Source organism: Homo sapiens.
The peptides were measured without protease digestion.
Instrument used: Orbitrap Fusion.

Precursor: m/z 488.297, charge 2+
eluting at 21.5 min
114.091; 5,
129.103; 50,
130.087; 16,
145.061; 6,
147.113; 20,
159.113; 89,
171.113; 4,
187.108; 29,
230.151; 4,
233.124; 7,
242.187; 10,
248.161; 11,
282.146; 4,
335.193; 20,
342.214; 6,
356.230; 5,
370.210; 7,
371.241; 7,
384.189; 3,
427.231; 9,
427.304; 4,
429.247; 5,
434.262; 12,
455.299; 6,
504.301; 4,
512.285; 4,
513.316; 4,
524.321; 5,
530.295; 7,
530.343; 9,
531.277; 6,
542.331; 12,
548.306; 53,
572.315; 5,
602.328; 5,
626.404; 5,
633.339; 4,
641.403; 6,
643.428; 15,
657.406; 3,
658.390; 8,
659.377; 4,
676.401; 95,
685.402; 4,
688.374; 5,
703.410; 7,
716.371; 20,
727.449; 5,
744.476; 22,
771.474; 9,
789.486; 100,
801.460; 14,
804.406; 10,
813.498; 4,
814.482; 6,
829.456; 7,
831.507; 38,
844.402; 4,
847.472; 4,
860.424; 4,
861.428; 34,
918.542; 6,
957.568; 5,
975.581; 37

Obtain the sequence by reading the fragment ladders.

Precursor (2+) at m/z 488.297: neutral mass 974.579 Da.

y series, C-terminal residue first, counted from water plus a proton (19.018):
y1 147.113: +128.095 = K
y2 248.161: +101.048 = T
y3 335.193: +87.032 = S
y4 434.262: +99.069 = V
y5 548.306: +114.044 = N
y6 676.401: +128.095 = K
y7 789.486: +113.085 = L/I
The whole peptide (MH+) lies 186.10 above the last y ion, matching a gap, perhaps S + V

Here is the b series, read from the N-terminus and starting from a proton (1.007):
b2 187.108: +186.101 = a gap, perhaps S + V
b? 542.331: +355.223 = an unresolved gap
b? 641.403: +99.072 = V
The whole peptide (MH+ - H2O) lies 316.17 above the last b ion, matching an unresolved gap

So far the sequence reads <gap 186.101>LKNVSTK, with masses in place of the unread parts. Any L could be I.

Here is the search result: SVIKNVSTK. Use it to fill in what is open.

- SV: calculated 186.100, observed 186.101
Total: 974.576 Da calculated, 974.579 Da from the precursor.

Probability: 99%
Interpreted peaks: 129.10 y1-H2O+; 130.09 y1-NH3+; 147.11 y1+; 159.11 a2+; 187.11 b2+; 230.15 y2-H2O+; 242.19 IK internal; 248.16 y2+; 335.19 y3+; 342.21 KNV internal; 356.23 IKN internal; 429.25 KNVS internal; 434.26 y4+; 455.30 VIKN internal; 524.32 b5-H2O+; 530.30 y5-H2O+; 531.28 y5-NH3+; 542.33 b5+; 548.31 y5+; 641.40 b6+; 658.39 y6-H2O+; 659.38 y6-NH3+; 676.40 y6+; 771.47 y7-H2O+; 789.49 y7+; 975.58 p+